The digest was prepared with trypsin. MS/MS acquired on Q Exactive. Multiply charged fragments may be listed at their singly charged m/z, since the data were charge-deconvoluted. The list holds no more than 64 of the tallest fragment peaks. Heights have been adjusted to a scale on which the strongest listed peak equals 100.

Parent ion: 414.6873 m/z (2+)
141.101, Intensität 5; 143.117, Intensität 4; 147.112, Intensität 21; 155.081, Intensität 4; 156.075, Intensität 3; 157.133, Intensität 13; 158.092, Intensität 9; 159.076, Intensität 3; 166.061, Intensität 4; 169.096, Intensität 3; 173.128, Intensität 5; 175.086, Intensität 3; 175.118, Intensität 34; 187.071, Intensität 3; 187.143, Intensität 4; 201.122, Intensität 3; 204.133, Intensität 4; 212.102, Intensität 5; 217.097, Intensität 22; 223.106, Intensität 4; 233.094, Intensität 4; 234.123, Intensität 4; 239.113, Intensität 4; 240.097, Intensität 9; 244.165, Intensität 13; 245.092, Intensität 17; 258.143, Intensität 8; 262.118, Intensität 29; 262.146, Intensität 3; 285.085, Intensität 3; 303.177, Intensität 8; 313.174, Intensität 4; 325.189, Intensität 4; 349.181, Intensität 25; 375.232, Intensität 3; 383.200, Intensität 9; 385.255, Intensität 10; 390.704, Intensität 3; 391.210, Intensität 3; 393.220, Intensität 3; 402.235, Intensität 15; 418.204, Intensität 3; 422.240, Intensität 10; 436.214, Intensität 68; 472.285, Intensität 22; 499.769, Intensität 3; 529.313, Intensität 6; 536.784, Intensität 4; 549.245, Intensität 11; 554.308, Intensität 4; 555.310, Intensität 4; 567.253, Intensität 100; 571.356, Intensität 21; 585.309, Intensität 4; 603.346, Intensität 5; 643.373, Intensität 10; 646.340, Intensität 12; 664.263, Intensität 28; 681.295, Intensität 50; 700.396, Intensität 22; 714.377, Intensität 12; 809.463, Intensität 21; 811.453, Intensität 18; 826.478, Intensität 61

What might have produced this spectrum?
1. FNMSSSR (99%)

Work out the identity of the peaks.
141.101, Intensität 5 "?"; 143.117, Intensität 4 "?"; 147.112, Intensität 21 "?"; 155.081, Intensität 4 "?"; 156.075, Intensität 3 "?"; 157.133, Intensität 13 "?"; 158.092, Intensität 9 "y1-NH3"; 159.076, Intensität 3 "?"; 166.061, Intensität 4 "?"; 169.096, Intensität 3 "?"; 173.128, Intensität 5 "?"; 175.086, Intensität 3 "?"; 175.118, Intensität 34 "y1"; 187.071, Intensität 3 "?"; 187.143, Intensität 4 "?"; 201.122, Intensität 3 "?"; 204.133, Intensität 4 "?"; 212.102, Intensität 5 "?"; 217.097, Intensität 22 "?"; 223.106, Intensität 4 "?"; 233.094, Intensität 4 "?"; 234.123, Intensität 4 "a2"; 239.113, Intensität 4 "?"; 240.097, Intensität 9 "?"; 244.165, Intensität 13 "?"; 245.092, Intensität 17 "b2-NH3"; 258.143, Intensität 8 "?"; 262.118, Intensität 29 "b2"; 262.146, Intensität 3 "y2"; 285.085, Intensität 3 "?"; 303.177, Intensität 8 "?"; 313.174, Intensität 4 "?"; 325.189, Intensität 4 "?"; 349.181, Intensität 25 "y3"; 375.232, Intensität 3 "?"; 383.200, Intensität 9 "?"; 385.255, Intensität 10 "?"; 390.704, Intensität 3 "?"; 391.210, Intensität 3 "?"; 393.220, Intensität 3 "?"; 402.235, Intensität 15 "?"; 418.204, Intensität 3 "y4-H2O"; 422.240, Intensität 10 "?"; 436.214, Intensität 68 "y4"; 472.285, Intensität 22 "?"; 499.769, Intensität 3 "?"; 529.313, Intensität 6 "?"; 536.784, Intensität 4 "?"; 549.245, Intensität 11 "y5-H2O"; 554.308, Intensität 4 "?"; 555.310, Intensität 4 "?"; 567.253, Intensität 100 "y5"; 571.356, Intensität 21 "?"; 585.309, Intensität 4 "?"; 603.346, Intensität 5 "?"; 643.373, Intensität 10 "?"; 646.340, Intensität 12 "?"; 664.263, Intensität 28 "y6-NH3"; 681.295, Intensität 50 "y6"; 700.396, Intensität 22 "?"; 714.377, Intensität 12 "?"; 809.463, Intensität 21 "?"; 811.453, Intensität 18 "?"; 826.478, Intensität 61 "?"

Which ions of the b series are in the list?
b2.